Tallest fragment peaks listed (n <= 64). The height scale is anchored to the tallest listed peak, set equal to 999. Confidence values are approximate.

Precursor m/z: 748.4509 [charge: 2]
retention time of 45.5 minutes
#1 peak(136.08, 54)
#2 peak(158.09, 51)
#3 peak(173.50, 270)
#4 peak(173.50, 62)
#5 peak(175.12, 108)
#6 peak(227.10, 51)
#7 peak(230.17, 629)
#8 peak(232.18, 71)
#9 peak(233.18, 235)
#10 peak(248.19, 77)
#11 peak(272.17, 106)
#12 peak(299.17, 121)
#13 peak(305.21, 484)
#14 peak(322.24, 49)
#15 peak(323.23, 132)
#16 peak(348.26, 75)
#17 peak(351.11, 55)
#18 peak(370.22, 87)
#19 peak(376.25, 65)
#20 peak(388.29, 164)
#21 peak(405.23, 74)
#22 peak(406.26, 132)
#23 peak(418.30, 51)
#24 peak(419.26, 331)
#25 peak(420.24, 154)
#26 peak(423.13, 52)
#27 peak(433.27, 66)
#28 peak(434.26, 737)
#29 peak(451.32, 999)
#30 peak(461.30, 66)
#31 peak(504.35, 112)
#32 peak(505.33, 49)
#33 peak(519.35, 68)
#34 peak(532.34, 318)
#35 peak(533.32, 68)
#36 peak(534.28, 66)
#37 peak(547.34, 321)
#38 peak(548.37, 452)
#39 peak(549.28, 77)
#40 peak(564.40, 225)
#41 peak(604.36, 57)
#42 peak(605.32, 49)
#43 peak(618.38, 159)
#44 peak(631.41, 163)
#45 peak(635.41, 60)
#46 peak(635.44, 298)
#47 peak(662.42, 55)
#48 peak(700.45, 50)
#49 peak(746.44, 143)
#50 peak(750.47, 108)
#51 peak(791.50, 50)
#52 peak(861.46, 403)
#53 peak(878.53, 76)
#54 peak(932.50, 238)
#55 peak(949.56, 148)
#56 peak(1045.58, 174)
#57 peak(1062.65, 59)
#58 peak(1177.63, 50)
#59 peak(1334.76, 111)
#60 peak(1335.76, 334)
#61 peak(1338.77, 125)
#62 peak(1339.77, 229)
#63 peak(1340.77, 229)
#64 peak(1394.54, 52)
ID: [TMTpro]-EIAQDALK[TMTpro]
Probability correct: 0.99
Modifications: a TMTpro tag on the N-terminus and a TMTpro tag on K8
Calculated mass: 1494.8903 Da
Error: -2.0 ppm
Matched intensity: 44%
Taxon: Rattus norvegicus
Order taken from the database: none
Explained peaks:
- cleaved tag, 305.21
- a1, 406.26
- b1, 434.26
- y1, 451.32
- a2, 519.35
- b2, 547.34
- y2, 564.40
- b3, 618.38
- y3, 635.44
- b4, 746.44
- y4, 750.47
- b5, 861.46
- y5, 878.53
- b6, 932.50
- y6, 949.56
- b7, 1045.58
- y7, 1062.65

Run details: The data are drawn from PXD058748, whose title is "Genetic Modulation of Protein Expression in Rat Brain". Sample: Rattus norvegicus. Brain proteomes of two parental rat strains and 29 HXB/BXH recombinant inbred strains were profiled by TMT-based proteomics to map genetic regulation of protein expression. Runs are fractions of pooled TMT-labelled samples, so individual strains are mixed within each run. Sample conditions: material: whole brain. The protease here was trypsin. Acquisition: HCD on Orbitrap Fusion.